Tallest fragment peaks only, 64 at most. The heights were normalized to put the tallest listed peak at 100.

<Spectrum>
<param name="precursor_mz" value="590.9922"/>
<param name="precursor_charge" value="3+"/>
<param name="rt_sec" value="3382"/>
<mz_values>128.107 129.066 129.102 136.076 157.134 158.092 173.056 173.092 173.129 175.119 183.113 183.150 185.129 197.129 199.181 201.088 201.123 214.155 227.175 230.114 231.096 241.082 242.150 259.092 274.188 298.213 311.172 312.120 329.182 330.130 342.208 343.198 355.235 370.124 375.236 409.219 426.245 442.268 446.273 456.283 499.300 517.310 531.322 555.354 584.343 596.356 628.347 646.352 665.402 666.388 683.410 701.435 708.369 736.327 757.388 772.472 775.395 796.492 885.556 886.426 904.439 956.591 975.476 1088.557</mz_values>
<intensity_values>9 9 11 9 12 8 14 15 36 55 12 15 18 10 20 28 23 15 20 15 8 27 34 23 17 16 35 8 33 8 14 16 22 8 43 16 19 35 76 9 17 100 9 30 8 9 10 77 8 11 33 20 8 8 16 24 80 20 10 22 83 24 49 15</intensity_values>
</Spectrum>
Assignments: 175.119 -> y1; 274.188 -> y2; 375.236 -> y3; 446.273 -> y4; 517.310 -> y5; 646.352 -> y6; 775.395 -> y7; 904.439 -> y8; 975.476 -> y9; 1088.557 -> y10; 201.123 -> b2; 329.182 -> b3; 442.268 -> b4; 555.354 -> b5; 683.410 -> b6; 796.492 -> b7; 158.092 -> y1-NH3; 499.300 -> y5-H2O; 628.347 -> y6-H2O; 757.388 -> y7-H2O; 886.426 -> y8-H2O; 183.113 -> b2-H2O; 311.172 -> b3-H2O; 665.402 -> b6-H2O; 666.388 -> b6-NH3; 173.129 -> a2; 157.134 -> int LA-CO; 173.092 -> int AT; 185.129 -> int LA; 199.181 -> int IL-CO; 201.088 -> int AE; 214.155 -> int QI-CO; 227.175 -> int IL; 230.114 -> int TQ; 231.096 -> int EE-CO; 241.082 -> int EE-H2O; 242.150 -> int QI; 259.092 -> int EE; 312.120 -> int AEE-H2O; 330.130 -> int AEE; 343.198 -> int TQI; 355.235 -> int QIL; 456.283 -> int TQIL
Sequence: VTQILQLAEEEAATVR (confidence 0.99)
Mods: none
Chemical formula: C76H131N21O27
Calculated mass: 1769.9523 Da
Precursor error: +1.4 ppm
Matched intensity: 82%
Bond coverage: 14 of 15
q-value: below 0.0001
Source protein: Cellulose-binding protein (FRAAL5914, Q0RDD0)
Stretches of unproven order: V1-T2

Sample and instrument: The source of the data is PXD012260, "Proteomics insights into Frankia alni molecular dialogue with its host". Species of origin: Frankia alni ACN14a. The digesting enzyme was trypsin. Spectra from Q Exactive.